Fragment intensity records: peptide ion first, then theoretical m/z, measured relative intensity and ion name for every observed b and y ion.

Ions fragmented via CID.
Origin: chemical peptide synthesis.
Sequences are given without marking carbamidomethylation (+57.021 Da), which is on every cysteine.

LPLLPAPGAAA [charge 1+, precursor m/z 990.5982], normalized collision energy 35
m/z=324.2282 int=479 label=b3+
m/z=386.2034 int=5967 label=y5+
m/z=437.3122 int=908 label=b4+
m/z=457.2405 int=573 label=y6+
m/z=534.3650 int=249 label=b5+
m/z=554.2933 int=10000 label=y7+
m/z=605.4021 int=6484 label=b6+
m/z=667.3774 int=2115 label=y8+
m/z=702.4549 int=259 label=b7+
m/z=759.4763 int=393 label=b8+
m/z=780.4614 int=75 label=y9+
m/z=830.5134 int=2622 label=b9+
m/z=877.5142 int=753 label=y10+
m/z=901.5505 int=4465 label=b10+

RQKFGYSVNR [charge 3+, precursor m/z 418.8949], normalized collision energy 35
m/z=143.0871 int=7 label=b2++
m/z=194.6188 int=69 label=y3++
m/z=238.1348 int=121 label=y4++
m/z=285.1670 int=994 label=b2+
m/z=289.1619 int=1892 label=y2+
m/z=388.2303 int=2751 label=y3+
m/z=390.7112 int=528 label=b6++
m/z=413.2619 int=199 label=b3+
m/z=434.2272 int=266 label=b7++
m/z=475.2623 int=10000 label=y4+
m/z=483.7614 int=382 label=b8++
m/z=485.7589 int=289 label=y8++
m/z=540.7829 int=503 label=b9++
m/z=549.7881 int=1042 label=y9++
m/z=560.3303 int=745 label=b4+
m/z=617.3518 int=625 label=b5+
m/z=638.3256 int=2188 label=y5+
m/z=695.3471 int=3867 label=y6+
m/z=780.4152 int=250 label=b6+
m/z=842.4155 int=530 label=y7+
m/z=867.4471 int=24 label=b7+
m/z=966.5156 int=14 label=b8+
m/z=970.5105 int=103 label=y8+
m/z=1080.5585 int=3 label=b9+
m/z=1098.5691 int=4 label=y9+

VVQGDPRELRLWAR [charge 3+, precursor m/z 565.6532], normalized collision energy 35
m/z=175.1190 int=382 label=y1+
m/z=199.1441 int=306 label=b2+
m/z=216.6213 int=34 label=y3++
m/z=246.1561 int=110 label=y2+
m/z=273.1634 int=37 label=y4++
m/z=327.2027 int=535 label=b3+
m/z=351.2139 int=86 label=y5++
m/z=384.2242 int=256 label=b4+
m/z=407.7560 int=8532 label=y6++
m/z=432.2354 int=387 label=y3+
m/z=441.2274 int=86 label=b8++
m/z=472.2773 int=304 label=y7++
m/z=497.7694 int=272 label=b9++
m/z=545.3195 int=905 label=y4+
m/z=550.3278 int=301 label=y8++
m/z=575.8200 int=193 label=b10++
m/z=596.3038 int=56 label=b6+
m/z=598.8542 int=10000 label=y9++
m/z=632.3621 int=95 label=b11++
m/z=656.3677 int=250 label=y10++
m/z=684.8784 int=919 label=y11++
m/z=701.4205 int=175 label=y5+
m/z=725.4017 int=177 label=b12++
m/z=748.9077 int=2667 label=y12++
m/z=752.4050 int=136 label=b7+
m/z=760.9202 int=378 label=b13++
m/z=798.4419 int=441 label=y13++
m/z=814.5046 int=107 label=y6+
m/z=881.4476 int=2966 label=b8+
m/z=943.5472 int=75 label=y7+
m/z=994.5316 int=26 label=b9+

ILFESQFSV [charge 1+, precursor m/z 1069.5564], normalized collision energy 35
m/z=352.1867 int=145 label=y3+
m/z=374.2438 int=217 label=b3+
m/z=480.2453 int=367 label=y4+
m/z=503.2864 int=555 label=b4+
m/z=567.2773 int=742 label=y5+
m/z=590.3184 int=519 label=b5+
m/z=696.3199 int=489 label=y6+
m/z=718.3770 int=4150 label=b6+
m/z=843.3883 int=1897 label=y7+
m/z=865.4454 int=10000 label=b7+
m/z=952.4775 int=3721 label=b8+
m/z=956.4724 int=89 label=y8+

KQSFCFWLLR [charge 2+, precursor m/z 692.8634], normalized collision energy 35
m/z=257.1608 int=525 label=b2+
m/z=288.2030 int=848 label=y2+
m/z=326.1496 int=216 label=b5++
m/z=344.1928 int=233 label=b3+
m/z=401.2871 int=1831 label=y3+
m/z=447.7364 int=244 label=y6++
m/z=491.2613 int=496 label=b4+
m/z=521.2706 int=299 label=y7++
m/z=549.2655 int=242 label=b8++
m/z=587.3664 int=2144 label=y4+
m/z=605.8075 int=452 label=b9++
m/z=628.8159 int=2186 label=y9++
m/z=651.2919 int=1081 label=b5+
m/z=734.4348 int=1788 label=y5+
m/z=798.3604 int=591 label=b6+
m/z=894.4655 int=2932 label=y6+
m/z=984.4396 int=656 label=b7+
m/z=1041.5338 int=3030 label=y7+
m/z=1097.5237 int=541 label=b8+
m/z=1128.5659 int=10000 label=y8+
m/z=1210.6078 int=999 label=b9+
m/z=1256.6245 int=6157 label=y9+

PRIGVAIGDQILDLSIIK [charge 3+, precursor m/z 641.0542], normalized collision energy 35
m/z=184.1263 int=4 label=b3++
m/z=187.1441 int=10 label=y3++
m/z=212.6370 int=15 label=b4++
m/z=254.1611 int=234 label=b2+
m/z=260.1969 int=331 label=y2+
m/z=262.1712 int=27 label=b5++
m/z=287.2021 int=27 label=y5++
m/z=297.6897 int=112 label=b6++
m/z=354.2318 int=387 label=b7++
m/z=367.2452 int=252 label=b3+
m/z=373.2809 int=554 label=y3+
m/z=382.7425 int=168 label=b8++
m/z=401.2577 int=273 label=y7++
m/z=424.2667 int=202 label=b4+
m/z=440.2560 int=2035 label=b9++
m/z=457.7997 int=261 label=y8++
m/z=460.3130 int=1652 label=y4+
m/z=504.2853 int=5474 label=b10++
m/z=521.8290 int=480 label=y9++
m/z=523.3351 int=669 label=b5+
m/z=560.8273 int=5630 label=b11++
m/z=573.3970 int=1272 label=y5+
m/z=579.3425 int=238 label=y10++
m/z=594.3722 int=1886 label=b6+
m/z=607.8531 int=314 label=y11++
m/z=617.3693 int=1681 label=b12++
m/z=664.3952 int=493 label=y12++
m/z=674.8828 int=2177 label=b13++
m/z=688.4240 int=4163 label=y6+
m/z=699.9138 int=250 label=y13++
m/z=707.4563 int=1797 label=b7+
m/z=731.4248 int=1395 label=b14++
m/z=764.4777 int=660 label=b8+
m/z=801.5081 int=10000 label=y7+
m/z=831.4828 int=446 label=b16++
m/z=834.5007 int=207 label=y16++
m/z=879.5047 int=1359 label=b9+
m/z=888.0249 int=1063 label=b17++
m/z=912.5513 int=58 label=y17++
m/z=914.5921 int=2744 label=y8+
m/z=1007.5632 int=1506 label=b10+
m/z=1042.6506 int=707 label=y9+
m/z=1120.6473 int=311 label=b11+
m/z=1157.6776 int=129 label=y10+
m/z=1214.6991 int=468 label=y11+
m/z=1233.7313 int=11 label=b12+
m/z=1327.7832 int=18 label=y12+
m/z=1398.8203 int=12 label=y13+

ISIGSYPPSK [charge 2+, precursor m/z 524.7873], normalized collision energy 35
m/z=147.1128 int=4 label=y1+
m/z=201.1234 int=2188 label=b2+
m/z=234.1448 int=105 label=y2+
m/z=296.1605 int=2556 label=y5++
m/z=314.2074 int=359 label=b3+
m/z=331.1976 int=872 label=y3+
m/z=339.6765 int=80 label=y6++
m/z=368.1872 int=24 label=y7++
m/z=371.2289 int=829 label=b4+
m/z=424.7292 int=8882 label=y8++
m/z=428.2504 int=5737 label=y4+
m/z=458.2609 int=543 label=b5+
m/z=468.2453 int=1288 label=y9++
m/z=591.3137 int=2114 label=y5+
m/z=621.3243 int=1630 label=b6+
m/z=678.3457 int=2900 label=y6+
m/z=718.3770 int=590 label=b7+
m/z=735.3672 int=10000 label=y7+
m/z=815.4298 int=150 label=b8+
m/z=848.4512 int=7842 label=y8+
m/z=902.4618 int=466 label=b9+
m/z=935.4833 int=1978 label=y9+

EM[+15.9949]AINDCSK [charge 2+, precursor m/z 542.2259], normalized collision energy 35
m/z=234.1448 int=367 label=y2+
m/z=255.1048 int=15 label=y4++
m/z=277.0853 int=307 label=b2+
m/z=312.1263 int=124 label=y5++
m/z=348.1224 int=271 label=b3+
m/z=394.1755 int=798 label=y3+
m/z=404.1869 int=237 label=y7++
m/z=461.2065 int=271 label=b4+
m/z=509.2024 int=2246 label=y4+
m/z=575.2494 int=173 label=b5+
m/z=623.2454 int=10000 label=y5+
m/z=690.2763 int=311 label=b6+
m/z=736.3294 int=1318 label=y6+
m/z=807.3665 int=2380 label=y7+
m/z=850.3069 int=25 label=b7+
m/z=937.3390 int=310 label=b8+
m/z=954.4019 int=24 label=y8+

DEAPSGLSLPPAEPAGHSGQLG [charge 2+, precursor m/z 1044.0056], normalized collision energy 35
m/z=316.1139 int=22 label=b3+
m/z=317.1819 int=8 label=y3+
m/z=374.2034 int=3 label=y4+
m/z=413.1667 int=26 label=b4+
m/z=461.2354 int=16 label=y5+
m/z=500.1987 int=37 label=b5+
m/z=512.2463 int=4 label=y11++
m/z=557.2202 int=71 label=b6+
m/z=598.2944 int=64 label=y6+
m/z=609.2991 int=65 label=y13++
m/z=655.3158 int=142 label=y7+
m/z=670.3043 int=540 label=b7+
m/z=709.3572 int=17 label=y15++
m/z=726.3529 int=33 label=y8+
m/z=757.3363 int=289 label=b8+
m/z=765.8992 int=32 label=y16++
m/z=794.4099 int=54 label=y17++
m/z=823.4057 int=1453 label=y9+
m/z=857.4076 int=26 label=b18++
m/z=870.4203 int=2308 label=b9+
m/z=886.4523 int=2771 label=y19++
m/z=921.9709 int=847 label=y20++
m/z=949.9476 int=362 label=b20++
m/z=952.4483 int=406 label=y10+
m/z=967.4731 int=104 label=b10+
m/z=986.4922 int=192 label=y21++
m/z=1006.4896 int=808 label=b21++
m/z=1023.4854 int=88 label=y11+
m/z=1064.5259 int=13 label=b11+
m/z=1120.5382 int=298 label=y12+
m/z=1135.5630 int=182 label=b12+
m/z=1217.5909 int=10000 label=y13+
m/z=1264.6056 int=726 label=b13+
m/z=1330.6750 int=547 label=y14+
m/z=1361.6583 int=11 label=b14+
m/z=1417.7070 int=723 label=y15+
m/z=1432.6954 int=88 label=b15+
m/z=1489.7169 int=25 label=b16+
m/z=1530.7911 int=68 label=y16+
m/z=1587.8125 int=84 label=y17+
m/z=1626.7759 int=38 label=b17+
m/z=1674.8446 int=19 label=y18+
m/z=1713.8079 int=15 label=b18+
m/z=1770.8293 int=25 label=b19+
m/z=1771.8973 int=46 label=y19+
m/z=1842.9344 int=2 label=y20+
m/z=1898.8879 int=1 label=b20+

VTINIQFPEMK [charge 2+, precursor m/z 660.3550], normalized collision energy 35
m/z=201.1234 int=248 label=b2+
m/z=278.1533 int=455 label=y2+
m/z=314.2074 int=129 label=b3+
m/z=390.1915 int=46 label=y6++
m/z=407.1959 int=193 label=y3+
m/z=428.2504 int=849 label=b4+
m/z=503.7549 int=137 label=y8++
m/z=504.2487 int=7163 label=y4+
m/z=541.3344 int=1597 label=b5+
m/z=560.2970 int=4343 label=y9++
m/z=610.8208 int=1122 label=y10++
m/z=651.3171 int=10000 label=y5+
m/z=669.3930 int=623 label=b6+
m/z=779.3756 int=6357 label=y6+
m/z=816.4614 int=1884 label=b7+
m/z=892.4597 int=2096 label=y7+
m/z=913.5142 int=174 label=b8+
m/z=1006.5026 int=4014 label=y8+
m/z=1042.5568 int=608 label=b9+
m/z=1119.5867 int=1349 label=y9+
m/z=1173.5973 int=1125 label=b10+
m/z=1220.6344 int=77 label=y10+

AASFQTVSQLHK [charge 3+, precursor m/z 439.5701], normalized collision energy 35
m/z=143.0815 int=437 label=b2+
m/z=147.1128 int=25 label=y1+
m/z=199.1315 int=8 label=y3++
m/z=230.1135 int=65 label=b3+
m/z=263.1608 int=6 label=y4++
m/z=284.1717 int=16 label=y2+
m/z=306.6768 int=39 label=y5++
m/z=356.2110 int=23 label=y6++
m/z=377.1819 int=9 label=b4+
m/z=397.2558 int=27 label=y3+
m/z=406.7349 int=71 label=y7++
m/z=470.7642 int=283 label=y8++
m/z=505.2405 int=15 label=b5+
m/z=525.3143 int=17 label=y4+
m/z=544.2984 int=360 label=y9++
m/z=585.7988 int=38 label=b11++
m/z=587.8144 int=10000 label=y10++
m/z=606.2882 int=16 label=b6+
m/z=612.3464 int=148 label=y5+
m/z=623.3329 int=703 label=y11++
m/z=705.3566 int=3 label=b7+
m/z=711.4148 int=20 label=y6+
m/z=812.4625 int=22 label=y7+
m/z=940.5211 int=1 label=y8+
m/z=1087.5895 int=1 label=y9+

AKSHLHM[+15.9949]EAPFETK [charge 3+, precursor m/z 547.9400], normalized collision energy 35
m/z=189.1052 int=10 label=y3++
m/z=200.1394 int=584 label=b2+
m/z=248.1605 int=2281 label=y2+
m/z=269.1608 int=334 label=b5++
m/z=287.1714 int=83 label=b3+
m/z=311.1658 int=222 label=y5++
m/z=337.6903 int=767 label=b6++
m/z=346.6843 int=69 label=y6++
m/z=377.2031 int=112 label=y3+
m/z=411.2056 int=422 label=y7++
m/z=411.2080 int=422 label=b7++
m/z=424.2303 int=321 label=b4+
m/z=475.7293 int=685 label=b8++
m/z=484.7233 int=744 label=y8++
m/z=511.2478 int=2008 label=b9++
m/z=524.2715 int=948 label=y4+
m/z=537.3143 int=608 label=b5+
m/z=553.2527 int=213 label=y9++
m/z=559.7742 int=86 label=b10++
m/z=609.7948 int=883 label=y10++
m/z=621.3243 int=2732 label=y5+
m/z=633.3084 int=440 label=b11++
m/z=674.3733 int=1089 label=b6+
m/z=678.3243 int=1487 label=y11++
m/z=692.3614 int=906 label=y6+
m/z=697.8297 int=7241 label=b12++
m/z=721.8403 int=10000 label=y12++
m/z=748.3536 int=806 label=b13++
m/z=785.8878 int=79 label=y13++
m/z=821.4039 int=692 label=y7+
m/z=821.4087 int=692 label=b7+
m/z=950.4512 int=103 label=b8+
m/z=968.4393 int=453 label=y8+
m/z=1021.4884 int=346 label=b9+
m/z=1105.4983 int=221 label=y9+
m/z=1218.5823 int=74 label=y10+